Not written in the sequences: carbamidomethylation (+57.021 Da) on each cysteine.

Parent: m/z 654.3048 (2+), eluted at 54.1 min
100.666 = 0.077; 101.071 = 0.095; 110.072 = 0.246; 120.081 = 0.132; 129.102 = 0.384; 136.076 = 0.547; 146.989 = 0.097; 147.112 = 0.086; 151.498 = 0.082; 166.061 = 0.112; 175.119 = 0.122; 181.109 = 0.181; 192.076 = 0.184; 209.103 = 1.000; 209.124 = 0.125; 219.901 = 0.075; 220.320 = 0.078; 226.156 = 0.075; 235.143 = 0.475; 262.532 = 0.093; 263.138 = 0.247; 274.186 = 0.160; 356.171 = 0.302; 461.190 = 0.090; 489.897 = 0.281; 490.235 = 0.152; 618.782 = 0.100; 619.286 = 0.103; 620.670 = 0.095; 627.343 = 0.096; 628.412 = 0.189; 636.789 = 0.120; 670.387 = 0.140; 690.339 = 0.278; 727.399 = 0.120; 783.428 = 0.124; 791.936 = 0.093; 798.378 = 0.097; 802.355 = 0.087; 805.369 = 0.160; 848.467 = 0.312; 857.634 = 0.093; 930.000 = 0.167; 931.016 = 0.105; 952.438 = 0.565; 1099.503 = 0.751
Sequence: AHFFDGETEVR
Reliability: 99%
Modifications: none | Chemical formula: C58H82N16O19 | Precursor error: +0.6 ppm | Intensity explained: 44% | Stretches of unproven order: G6-E9
Annotation:
imm H	110.072
imm F	120.081
y1	175.119
a2	181.109
b2	209.103
y2	274.186
b3	356.171
y10²⁺	618.782
y10²⁺ 13C	619.286
y6	690.339
y7	805.369
y8	952.438
y9	1099.503

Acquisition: Organism of origin: Bacillus atrophaeus ATCC 9372. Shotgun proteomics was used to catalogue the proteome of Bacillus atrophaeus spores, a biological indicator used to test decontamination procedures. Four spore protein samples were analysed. Sample details: strain: ATCC 9372; material: spores; extract: SDS-PAGE single band, trypsin digest. Enzyme: trypsin. The mass spectrometer used for acquisition was Q Exactive HF.